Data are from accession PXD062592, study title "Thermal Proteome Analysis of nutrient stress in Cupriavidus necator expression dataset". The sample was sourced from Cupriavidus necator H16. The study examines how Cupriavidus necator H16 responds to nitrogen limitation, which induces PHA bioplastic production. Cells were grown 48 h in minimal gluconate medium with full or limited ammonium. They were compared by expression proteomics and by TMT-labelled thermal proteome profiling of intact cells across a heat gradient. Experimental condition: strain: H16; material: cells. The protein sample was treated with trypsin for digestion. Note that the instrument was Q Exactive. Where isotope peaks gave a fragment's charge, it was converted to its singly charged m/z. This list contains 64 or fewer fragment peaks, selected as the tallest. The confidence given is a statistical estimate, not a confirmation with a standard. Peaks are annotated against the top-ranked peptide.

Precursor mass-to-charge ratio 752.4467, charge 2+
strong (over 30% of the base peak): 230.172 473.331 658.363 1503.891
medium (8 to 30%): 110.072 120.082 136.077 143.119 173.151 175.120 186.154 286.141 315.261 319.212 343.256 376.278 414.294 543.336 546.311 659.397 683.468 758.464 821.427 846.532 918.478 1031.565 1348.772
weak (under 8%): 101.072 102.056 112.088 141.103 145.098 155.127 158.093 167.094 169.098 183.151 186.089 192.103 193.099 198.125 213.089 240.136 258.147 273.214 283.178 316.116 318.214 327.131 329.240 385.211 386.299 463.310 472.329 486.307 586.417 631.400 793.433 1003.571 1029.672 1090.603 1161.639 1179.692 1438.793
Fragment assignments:
* 376.278 = y1 +K(+229.16)
* 473.331 = y2 +P
* 586.417 = y3 +L
* 683.468 = y4 +P
* 846.532 = y5 +Y
* 1090.603 = y7 +ED
* 1161.639 = y8 +A
* 343.256 = b1 +(+229.16)-L
* 414.294 = b2 +A
* 543.336 = b3 +E
* 658.363 = b4 +D
* 821.427 = b5 +Y
* 918.478 = b6 +P
* 1031.565 = b7 +L
* 315.261 = a1
* 386.299 = a2
* 793.433 = a5
* 1003.571 = a7
* 1503.891 = precursor
* 316.116 = int AED
* 102.056 = imm. E
* 136.077 = imm. Y
* 230.172 = intact tag
Likeliest peptide: (+229.16)-LAEDYPLPK(+229.16) [confident]
Calculated mass: 1502.8750 Da
Matched intensity: 68%
Cleavages seen: 8 of 8
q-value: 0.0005
Organism: Cupriavidus necator
Residues the ladder does not order: none